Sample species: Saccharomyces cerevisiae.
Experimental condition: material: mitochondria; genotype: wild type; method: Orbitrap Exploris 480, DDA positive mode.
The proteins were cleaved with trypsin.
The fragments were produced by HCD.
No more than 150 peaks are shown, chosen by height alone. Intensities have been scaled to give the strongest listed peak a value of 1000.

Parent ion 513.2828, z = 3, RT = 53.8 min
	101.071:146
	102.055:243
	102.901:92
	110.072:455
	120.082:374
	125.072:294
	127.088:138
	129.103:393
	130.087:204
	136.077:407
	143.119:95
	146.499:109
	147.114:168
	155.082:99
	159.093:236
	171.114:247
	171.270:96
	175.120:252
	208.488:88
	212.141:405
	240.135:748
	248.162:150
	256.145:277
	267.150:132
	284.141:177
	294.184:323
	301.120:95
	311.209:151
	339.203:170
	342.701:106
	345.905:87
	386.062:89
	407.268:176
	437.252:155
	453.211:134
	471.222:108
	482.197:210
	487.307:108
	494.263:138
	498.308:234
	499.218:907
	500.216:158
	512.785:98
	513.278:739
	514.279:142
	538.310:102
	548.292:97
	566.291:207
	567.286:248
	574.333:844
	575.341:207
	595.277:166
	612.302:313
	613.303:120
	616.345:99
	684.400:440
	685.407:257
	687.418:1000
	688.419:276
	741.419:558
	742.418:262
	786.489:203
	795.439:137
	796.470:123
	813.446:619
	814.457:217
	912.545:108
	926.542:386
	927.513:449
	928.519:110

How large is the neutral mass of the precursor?
Neutral mass: 1536.827 Da; formula: (m/z − 1.00728) × 3.

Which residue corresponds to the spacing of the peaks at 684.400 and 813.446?
Gap: 129.046 | Match: glutamate (E) | Residue mass: 129.043

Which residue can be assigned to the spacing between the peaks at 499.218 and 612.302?
The gap comes to 113.084. The residue that fits is leucine or isoleucine (L/I), residue mass 113.084.

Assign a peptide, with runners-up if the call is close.
PTGNEIIESVHLTK (99%)

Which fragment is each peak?
102.055 immonium E, 110.072 immonium H, 129.103 y1-18, 130.087 y1-17, 147.114 y1, 171.114 a2, 248.162 y2, 342.701 y6^2, 437.252 int(SVHL), 453.211 int(ESVH), 471.222 a5, 482.197 b5-17, 498.308 y4, 499.218 b5, 500.216 b5 M+1, 513.278 precursor^3, 595.277 b6-17, 612.302 b6, 613.303 b6 M+1, 684.400 y6, 685.407 y6 M+1, 795.439 y7-18, 813.446 y7, 926.542 y8

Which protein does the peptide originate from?
MICOS complex subunit MIC27 (MIC27, P50945), residues 36 to 49.

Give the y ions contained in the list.
y1, y2, y4, y6, y7 and y8.

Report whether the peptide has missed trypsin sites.
No.